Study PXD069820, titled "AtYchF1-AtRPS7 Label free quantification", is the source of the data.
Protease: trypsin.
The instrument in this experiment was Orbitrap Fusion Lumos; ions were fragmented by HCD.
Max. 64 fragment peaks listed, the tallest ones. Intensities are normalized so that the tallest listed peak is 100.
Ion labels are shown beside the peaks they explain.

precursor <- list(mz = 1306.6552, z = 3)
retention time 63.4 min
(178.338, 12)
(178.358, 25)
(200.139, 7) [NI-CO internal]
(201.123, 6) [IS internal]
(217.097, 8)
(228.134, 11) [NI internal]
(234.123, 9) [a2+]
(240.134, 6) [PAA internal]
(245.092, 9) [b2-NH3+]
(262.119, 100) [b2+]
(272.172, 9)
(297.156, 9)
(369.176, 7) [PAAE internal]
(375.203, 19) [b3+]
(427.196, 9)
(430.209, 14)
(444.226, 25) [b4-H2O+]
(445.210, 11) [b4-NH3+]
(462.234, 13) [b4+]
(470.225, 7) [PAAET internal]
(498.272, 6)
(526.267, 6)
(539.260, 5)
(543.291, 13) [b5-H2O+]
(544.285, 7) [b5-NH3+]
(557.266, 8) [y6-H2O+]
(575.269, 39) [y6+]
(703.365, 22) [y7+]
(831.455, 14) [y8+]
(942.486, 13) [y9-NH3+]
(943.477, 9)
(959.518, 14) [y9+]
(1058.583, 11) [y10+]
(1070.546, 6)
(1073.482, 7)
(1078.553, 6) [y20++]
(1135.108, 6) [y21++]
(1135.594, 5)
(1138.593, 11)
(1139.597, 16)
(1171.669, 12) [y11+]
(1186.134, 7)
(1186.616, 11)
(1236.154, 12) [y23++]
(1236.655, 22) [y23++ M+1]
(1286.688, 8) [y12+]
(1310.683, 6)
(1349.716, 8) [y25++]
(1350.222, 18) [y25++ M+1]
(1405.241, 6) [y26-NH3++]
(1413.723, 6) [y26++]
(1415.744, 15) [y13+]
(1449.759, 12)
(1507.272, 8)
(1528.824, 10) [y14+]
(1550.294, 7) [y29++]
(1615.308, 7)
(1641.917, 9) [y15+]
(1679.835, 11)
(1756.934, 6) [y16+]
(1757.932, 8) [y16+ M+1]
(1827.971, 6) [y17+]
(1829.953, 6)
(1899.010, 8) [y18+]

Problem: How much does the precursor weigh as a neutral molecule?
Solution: 3916.944 Da; that is (m/z − 1.00728) times 3.

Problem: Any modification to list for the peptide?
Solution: No, nothing to report.

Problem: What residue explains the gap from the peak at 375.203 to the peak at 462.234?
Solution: The residue matching the gap of 87.031 is serine (S), residue mass 87.032.

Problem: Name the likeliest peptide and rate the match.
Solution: FNISVEESDAQNITTIQEAADLIEDLVQKKPAAETS [firm]

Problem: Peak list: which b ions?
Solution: b2, b3 and b4.

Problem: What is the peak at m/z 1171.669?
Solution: Ion y11+ is the peak at m/z 1171.669: the last 11 residues (LVQKKPAAETS), charge 1+.